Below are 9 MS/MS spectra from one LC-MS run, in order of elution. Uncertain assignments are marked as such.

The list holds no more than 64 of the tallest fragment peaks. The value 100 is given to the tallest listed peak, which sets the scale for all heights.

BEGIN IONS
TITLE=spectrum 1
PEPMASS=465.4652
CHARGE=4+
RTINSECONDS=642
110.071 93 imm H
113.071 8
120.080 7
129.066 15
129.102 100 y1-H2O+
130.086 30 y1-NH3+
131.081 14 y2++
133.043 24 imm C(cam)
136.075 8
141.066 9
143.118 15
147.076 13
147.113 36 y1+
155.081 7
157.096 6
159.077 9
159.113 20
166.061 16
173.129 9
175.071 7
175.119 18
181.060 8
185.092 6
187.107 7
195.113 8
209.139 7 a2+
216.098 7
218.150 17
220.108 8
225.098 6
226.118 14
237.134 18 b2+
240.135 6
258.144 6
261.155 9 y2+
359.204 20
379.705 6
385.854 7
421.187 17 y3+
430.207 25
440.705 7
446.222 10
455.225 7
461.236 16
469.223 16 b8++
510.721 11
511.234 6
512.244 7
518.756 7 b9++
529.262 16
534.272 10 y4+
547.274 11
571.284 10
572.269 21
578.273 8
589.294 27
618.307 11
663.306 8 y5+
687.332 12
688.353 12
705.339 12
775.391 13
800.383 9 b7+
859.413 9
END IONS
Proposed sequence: VHSQGPH(+57.02)HVC(+57.02)ELC(+57.02)NK
Match confidence: speculative
Competing matches: VHSQGPHH(+57.02)VC(+57.02)ELC(+57.02)NK [speculative]

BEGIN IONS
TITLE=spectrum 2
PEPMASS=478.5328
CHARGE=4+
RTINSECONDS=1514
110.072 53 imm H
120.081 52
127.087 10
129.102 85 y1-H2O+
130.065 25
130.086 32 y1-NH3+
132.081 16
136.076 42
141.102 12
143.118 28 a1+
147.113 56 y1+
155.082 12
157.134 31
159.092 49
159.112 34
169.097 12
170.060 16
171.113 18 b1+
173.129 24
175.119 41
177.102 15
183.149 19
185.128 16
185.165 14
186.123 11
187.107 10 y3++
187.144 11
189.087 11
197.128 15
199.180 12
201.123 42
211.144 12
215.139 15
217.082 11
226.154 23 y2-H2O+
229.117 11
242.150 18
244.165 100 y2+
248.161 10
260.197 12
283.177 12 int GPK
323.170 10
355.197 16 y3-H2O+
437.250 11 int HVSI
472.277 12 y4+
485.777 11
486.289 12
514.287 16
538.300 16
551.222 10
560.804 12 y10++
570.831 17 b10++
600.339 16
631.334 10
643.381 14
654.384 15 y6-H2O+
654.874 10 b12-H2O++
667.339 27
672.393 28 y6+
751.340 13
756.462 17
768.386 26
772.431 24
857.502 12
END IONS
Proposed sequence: (+57.02)-IGPKKPLPDHVSIVEPK
Match confidence: tentative
Competing matches: IGPKK(+57.02)PLPDHVSIVEPK [speculative]; IGPK(+57.02)KPLPDHVSIVEPK [speculative]

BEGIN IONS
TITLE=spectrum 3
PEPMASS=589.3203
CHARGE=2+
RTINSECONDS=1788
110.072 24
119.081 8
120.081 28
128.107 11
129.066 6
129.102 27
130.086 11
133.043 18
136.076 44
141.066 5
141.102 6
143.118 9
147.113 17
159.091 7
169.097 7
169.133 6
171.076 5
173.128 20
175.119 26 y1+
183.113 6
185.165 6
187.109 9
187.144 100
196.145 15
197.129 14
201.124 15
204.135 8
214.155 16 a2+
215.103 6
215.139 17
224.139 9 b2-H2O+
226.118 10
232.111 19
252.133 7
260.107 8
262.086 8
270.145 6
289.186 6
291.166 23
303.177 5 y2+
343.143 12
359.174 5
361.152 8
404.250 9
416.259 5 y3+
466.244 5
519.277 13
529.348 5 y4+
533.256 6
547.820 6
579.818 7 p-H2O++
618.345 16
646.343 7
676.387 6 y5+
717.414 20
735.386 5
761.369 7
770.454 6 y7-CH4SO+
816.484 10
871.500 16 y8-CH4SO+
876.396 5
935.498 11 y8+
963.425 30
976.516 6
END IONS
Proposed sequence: QLTSAM(+15.99)LLQR at M+1
Match confidence: tentative
Competing matches: VTSVMMLLQR [speculative]

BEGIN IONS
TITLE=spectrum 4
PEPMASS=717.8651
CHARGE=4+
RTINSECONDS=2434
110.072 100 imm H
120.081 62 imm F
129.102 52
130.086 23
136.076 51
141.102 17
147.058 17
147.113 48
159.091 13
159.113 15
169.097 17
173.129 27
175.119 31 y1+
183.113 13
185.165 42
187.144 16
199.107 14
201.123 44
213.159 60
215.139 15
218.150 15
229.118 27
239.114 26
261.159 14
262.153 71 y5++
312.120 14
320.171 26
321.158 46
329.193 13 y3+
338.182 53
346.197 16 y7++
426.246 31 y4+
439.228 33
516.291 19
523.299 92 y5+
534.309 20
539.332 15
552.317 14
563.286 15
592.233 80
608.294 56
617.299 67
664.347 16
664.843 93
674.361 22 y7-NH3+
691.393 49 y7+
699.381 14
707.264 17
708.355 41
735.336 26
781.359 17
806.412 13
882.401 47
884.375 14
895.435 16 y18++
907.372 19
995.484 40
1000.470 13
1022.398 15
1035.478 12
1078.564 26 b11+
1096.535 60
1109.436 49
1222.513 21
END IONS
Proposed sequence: GTPSHFLGPLAPTLGSSHC(+57.02)SATPAPPPGR at M+1
Match confidence: tentative
Competing matches: none in contention

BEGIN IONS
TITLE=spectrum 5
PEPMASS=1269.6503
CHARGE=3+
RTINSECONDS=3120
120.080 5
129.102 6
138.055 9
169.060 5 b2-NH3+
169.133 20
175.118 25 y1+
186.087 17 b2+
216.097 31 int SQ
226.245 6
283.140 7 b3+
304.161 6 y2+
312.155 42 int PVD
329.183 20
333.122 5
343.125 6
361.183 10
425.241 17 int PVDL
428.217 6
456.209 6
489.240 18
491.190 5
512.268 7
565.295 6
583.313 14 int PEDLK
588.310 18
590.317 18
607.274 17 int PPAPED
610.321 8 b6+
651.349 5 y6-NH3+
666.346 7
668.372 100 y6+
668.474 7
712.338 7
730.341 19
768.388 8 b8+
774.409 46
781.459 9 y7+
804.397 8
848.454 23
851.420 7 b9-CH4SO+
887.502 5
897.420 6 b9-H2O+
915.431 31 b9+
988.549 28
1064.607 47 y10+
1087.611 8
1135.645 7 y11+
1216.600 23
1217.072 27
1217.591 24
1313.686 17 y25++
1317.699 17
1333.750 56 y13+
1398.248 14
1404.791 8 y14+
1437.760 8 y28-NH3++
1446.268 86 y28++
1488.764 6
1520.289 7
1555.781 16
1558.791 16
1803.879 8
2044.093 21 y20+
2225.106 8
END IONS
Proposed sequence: GQPVDLSAM(+15.99)PPAPEDLKPQQASQAPTAPSVIPPAVER at M+1
Match confidence: good
Competing matches: none in contention
Formula: C166H269N45O55S
Calculated mass: 3804.9356 Da
Bonds covered: 15 of 36
Order taken from the database: G1-Q2, V4-L6, S7-A8, P10-A12, P13-K17, P18-Q23, P25-T26, P28-V30, P32-V35

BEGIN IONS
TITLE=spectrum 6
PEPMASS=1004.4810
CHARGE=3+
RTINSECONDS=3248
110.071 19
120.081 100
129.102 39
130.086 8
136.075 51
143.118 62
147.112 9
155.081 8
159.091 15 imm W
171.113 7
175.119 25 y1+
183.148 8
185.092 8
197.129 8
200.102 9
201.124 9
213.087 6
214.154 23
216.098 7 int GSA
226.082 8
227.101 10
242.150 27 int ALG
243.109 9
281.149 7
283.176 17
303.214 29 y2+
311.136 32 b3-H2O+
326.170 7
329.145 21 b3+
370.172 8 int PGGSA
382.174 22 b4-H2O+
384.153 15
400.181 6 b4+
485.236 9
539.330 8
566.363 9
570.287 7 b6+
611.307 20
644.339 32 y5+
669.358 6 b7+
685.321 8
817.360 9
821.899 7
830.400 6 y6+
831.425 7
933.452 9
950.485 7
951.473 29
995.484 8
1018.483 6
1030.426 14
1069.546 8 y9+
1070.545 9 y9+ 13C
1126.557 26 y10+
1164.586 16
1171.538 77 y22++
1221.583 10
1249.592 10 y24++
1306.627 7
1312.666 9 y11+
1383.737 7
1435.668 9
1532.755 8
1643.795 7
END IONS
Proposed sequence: EAQALGVPGGSAETTEAEWGPAAWPEDKR at M+1
Match confidence: good
Competing matches: none in contention
Formula: C131H196N36O46
Calculated mass: 3009.4104 Da
Bonds covered: 12 of 28
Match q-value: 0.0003
Order taken from the database: E1-Q3, P8-E18, P21-A23, P25-D27

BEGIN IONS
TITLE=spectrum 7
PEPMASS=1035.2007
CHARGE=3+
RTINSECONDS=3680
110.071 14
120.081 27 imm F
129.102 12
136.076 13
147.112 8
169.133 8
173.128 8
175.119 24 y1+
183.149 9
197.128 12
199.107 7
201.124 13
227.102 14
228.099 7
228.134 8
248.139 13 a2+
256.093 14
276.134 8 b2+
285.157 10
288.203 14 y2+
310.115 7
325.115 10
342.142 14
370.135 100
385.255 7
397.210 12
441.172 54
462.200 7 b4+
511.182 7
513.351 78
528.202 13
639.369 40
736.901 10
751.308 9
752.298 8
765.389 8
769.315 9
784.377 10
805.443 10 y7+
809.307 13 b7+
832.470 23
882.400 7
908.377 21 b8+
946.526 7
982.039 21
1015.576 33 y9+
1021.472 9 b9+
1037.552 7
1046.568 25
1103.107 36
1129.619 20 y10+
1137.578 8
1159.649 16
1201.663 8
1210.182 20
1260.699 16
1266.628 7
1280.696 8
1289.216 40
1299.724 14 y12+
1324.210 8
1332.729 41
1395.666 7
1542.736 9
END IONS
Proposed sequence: (+57.02)-AFADAM(+15.99)EVIPSTLAENAGLNPISTVTELR
Match confidence: speculative
Competing matches: none in contention

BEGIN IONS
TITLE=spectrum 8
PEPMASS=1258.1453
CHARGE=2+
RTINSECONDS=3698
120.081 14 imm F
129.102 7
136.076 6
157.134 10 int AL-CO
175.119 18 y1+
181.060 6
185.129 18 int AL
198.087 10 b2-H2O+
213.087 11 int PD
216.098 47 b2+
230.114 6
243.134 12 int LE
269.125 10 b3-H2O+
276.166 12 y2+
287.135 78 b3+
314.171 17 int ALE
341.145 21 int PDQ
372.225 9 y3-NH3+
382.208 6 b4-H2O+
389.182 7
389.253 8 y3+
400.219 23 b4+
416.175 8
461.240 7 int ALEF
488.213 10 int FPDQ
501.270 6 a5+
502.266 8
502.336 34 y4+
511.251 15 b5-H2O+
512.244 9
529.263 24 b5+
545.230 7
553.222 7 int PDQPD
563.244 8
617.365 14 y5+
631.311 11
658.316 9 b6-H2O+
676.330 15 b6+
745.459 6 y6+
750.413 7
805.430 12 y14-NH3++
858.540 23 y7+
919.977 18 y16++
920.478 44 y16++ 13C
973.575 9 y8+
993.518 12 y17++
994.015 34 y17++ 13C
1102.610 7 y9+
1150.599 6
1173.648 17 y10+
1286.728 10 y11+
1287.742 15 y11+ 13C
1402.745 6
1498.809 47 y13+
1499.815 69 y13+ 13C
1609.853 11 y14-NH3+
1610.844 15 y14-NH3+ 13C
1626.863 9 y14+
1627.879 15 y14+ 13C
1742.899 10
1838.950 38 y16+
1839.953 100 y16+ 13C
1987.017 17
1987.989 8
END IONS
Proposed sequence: SQALEFPDQPDIAEDLKDLITR at M+1
Match confidence: firm
Competing matches: none in contention
Formula: C110H176N28O39
Calculated mass: 2513.2649 Da
Bonds covered: 18 of 21
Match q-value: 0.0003
Order taken from the database: S1-Q2, P7-D8, P10-D11

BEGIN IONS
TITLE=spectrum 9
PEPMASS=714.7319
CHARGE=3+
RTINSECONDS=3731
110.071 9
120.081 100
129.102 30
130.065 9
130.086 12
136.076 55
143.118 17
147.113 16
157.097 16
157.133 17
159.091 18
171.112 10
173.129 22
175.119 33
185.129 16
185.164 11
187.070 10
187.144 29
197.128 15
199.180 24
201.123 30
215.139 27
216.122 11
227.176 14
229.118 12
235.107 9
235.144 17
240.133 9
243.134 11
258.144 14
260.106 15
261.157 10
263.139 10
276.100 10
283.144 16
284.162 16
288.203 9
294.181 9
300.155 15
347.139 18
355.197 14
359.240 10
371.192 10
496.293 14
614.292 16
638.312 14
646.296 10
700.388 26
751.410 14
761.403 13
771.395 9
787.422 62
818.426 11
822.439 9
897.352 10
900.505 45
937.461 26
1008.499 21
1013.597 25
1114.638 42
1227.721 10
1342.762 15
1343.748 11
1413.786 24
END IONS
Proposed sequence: no confident match

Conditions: The sample material stems from Homo sapiens. Recorded for this sample: strain: HEK293T; material: cells; genotype: overexpression of Flag-CaMKK2; treatment: pull-down with bait Flag-CaMKK2; extract: anti-Flag immunoprecipitate. Proteins were cut into peptides with trypsin. Instrument used: Q Exactive. Fragmentation used: HCD.